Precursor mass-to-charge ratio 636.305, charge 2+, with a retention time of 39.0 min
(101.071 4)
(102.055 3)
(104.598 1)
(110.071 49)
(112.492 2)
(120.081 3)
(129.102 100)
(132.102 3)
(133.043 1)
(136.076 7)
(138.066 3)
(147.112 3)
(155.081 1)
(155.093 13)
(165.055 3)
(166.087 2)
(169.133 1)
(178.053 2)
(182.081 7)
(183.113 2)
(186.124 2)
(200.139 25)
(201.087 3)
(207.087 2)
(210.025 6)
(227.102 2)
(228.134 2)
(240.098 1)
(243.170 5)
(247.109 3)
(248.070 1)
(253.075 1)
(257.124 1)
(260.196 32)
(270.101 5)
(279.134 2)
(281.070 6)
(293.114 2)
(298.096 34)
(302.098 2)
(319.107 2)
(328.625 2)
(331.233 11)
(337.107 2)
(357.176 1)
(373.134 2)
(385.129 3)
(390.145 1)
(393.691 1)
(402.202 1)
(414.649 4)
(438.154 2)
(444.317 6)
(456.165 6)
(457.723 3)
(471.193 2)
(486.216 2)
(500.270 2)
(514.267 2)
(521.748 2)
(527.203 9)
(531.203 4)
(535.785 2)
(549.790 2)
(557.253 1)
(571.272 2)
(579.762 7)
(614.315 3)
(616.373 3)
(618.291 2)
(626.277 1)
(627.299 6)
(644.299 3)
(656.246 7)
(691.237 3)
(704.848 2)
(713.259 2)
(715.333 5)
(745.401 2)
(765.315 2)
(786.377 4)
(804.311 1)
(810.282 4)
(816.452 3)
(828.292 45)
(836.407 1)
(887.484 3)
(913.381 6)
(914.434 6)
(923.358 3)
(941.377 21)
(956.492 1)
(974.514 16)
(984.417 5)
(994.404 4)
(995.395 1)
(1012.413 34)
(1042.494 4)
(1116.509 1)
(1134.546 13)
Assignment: HC[Carbamidomethyl]SAAEGDIAKL
Estimated confidence: 99%
Mods: carbamidomethylation on C2
Elemental formula: C52H86N16O19S
Theoretical neutral mass: 1270.5976 Da
Share of listed intensity explained: 60%
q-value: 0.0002
Residues whose order the peaks leave open: none
Matched peaks:
immonium E: 102.055
immonium H: 110.071
y1: 132.102
immonium C(cam): 133.043
internal AK: 200.139
internal AE: 201.087
y2-NH3: 243.170
internal C[Carbamidomethyl]S: 248.070
y2: 260.196
a2: 270.101
b2: 298.096
internal EGD: 302.098
internal C[Carbamidomethyl]SA: 319.107
b6^2+: 328.625
y3: 331.233
internal GDIA: 357.176
internal AEGD: 373.134
b3: 385.129
internal C[Carbamidomethyl]SAA: 390.145
b8^2+: 414.649
b4-H2O: 438.154
y4: 444.317
b4: 456.165
b9^2+: 471.193
b5: 527.203
y6: 616.373
parent-H2O^2+: 627.299
b6: 656.246
b7: 713.259
y7: 745.401
b8-H2O: 810.282
y8: 816.452
b8: 828.292
y9: 887.484
a9: 913.381
b9-H2O: 923.358
b9: 941.377
y10: 974.514
a10: 984.417
b10-H2O: 994.404
b10: 1012.413
y11: 1134.546

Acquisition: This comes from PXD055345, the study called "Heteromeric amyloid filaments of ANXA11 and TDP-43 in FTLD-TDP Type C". The sample was sourced from Homo sapiens. Sample conditions: material: prefrontal cortex, sarkosyl-insoluble filament extract; clinical group: FTLD-TDP type C; extract: sarkosyl-insoluble, chymotrypsin digest; fraction: 1. Digested with chymotrypsin. Acquisition details: instrument Q Exactive Plus, fragmentation HCD.